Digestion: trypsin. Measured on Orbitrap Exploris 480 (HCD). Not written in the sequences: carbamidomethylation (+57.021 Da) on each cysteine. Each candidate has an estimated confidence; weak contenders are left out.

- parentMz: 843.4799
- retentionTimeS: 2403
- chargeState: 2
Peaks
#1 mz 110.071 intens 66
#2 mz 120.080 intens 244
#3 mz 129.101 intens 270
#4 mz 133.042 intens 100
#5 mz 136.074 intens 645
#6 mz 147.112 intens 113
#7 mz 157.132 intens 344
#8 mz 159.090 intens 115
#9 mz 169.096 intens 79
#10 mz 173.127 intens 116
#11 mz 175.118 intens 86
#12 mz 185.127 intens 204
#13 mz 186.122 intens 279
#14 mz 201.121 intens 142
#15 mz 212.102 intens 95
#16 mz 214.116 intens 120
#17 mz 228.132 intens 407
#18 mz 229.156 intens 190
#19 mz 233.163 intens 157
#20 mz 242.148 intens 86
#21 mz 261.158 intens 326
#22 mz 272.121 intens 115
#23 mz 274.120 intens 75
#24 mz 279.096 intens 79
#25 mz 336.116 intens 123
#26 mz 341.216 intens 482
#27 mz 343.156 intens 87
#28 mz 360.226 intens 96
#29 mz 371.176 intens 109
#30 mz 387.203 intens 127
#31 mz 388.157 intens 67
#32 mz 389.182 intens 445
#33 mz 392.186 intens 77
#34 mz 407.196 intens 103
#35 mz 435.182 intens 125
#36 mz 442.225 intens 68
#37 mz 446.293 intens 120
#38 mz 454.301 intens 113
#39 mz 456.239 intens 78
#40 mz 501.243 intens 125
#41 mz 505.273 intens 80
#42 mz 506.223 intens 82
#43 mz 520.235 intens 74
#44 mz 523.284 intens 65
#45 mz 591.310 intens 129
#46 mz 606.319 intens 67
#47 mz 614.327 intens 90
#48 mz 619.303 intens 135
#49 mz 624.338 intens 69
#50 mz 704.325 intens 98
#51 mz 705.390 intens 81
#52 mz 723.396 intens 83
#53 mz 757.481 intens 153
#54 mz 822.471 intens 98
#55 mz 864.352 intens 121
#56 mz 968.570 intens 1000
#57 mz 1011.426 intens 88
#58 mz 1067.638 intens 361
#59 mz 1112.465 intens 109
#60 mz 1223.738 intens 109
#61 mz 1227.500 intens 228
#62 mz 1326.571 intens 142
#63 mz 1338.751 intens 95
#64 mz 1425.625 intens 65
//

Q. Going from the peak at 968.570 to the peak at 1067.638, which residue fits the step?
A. Observed 99.068, residue mass 99.068, matched to valine (V).

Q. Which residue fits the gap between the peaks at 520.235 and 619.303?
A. The difference is 99.068, which corresponds to valine (V), residue mass 99.068.

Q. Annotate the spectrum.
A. 968.570 -> y9, 136.074 -> Y immonium, 1067.638 -> y10, 157.132 -> a2, 129.101 -> y1-H2O, 185.127 -> b2, 229.156 -> y2-NH3, 757.481 -> y7, 619.303 -> b6, 591.310 -> a6, 435.182 -> int. YDGV, 336.116 -> int. YDG, 446.293 -> y4, 272.121 -> int. DGV, 147.112 -> y1, 1338.751 -> y13, 520.235 -> b5, 523.284 -> int. PNPTI

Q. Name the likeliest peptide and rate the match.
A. AIYDGVVPNPTITVVK
Estimated probability: 0.99

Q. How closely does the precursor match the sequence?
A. The theoretical value, m/z 843.4773, yields a relative error of +3.1 ppm.

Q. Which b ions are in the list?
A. b2, b5 and b6.

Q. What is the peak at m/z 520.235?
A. m/z 520.235 is labelled b5, which refers to the first 5 residues (AIYDG), charge 1+.

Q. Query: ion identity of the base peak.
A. That's y9 at m/z 968.570, in other words the last 9 residues (PNPTITVVK), charge 1+.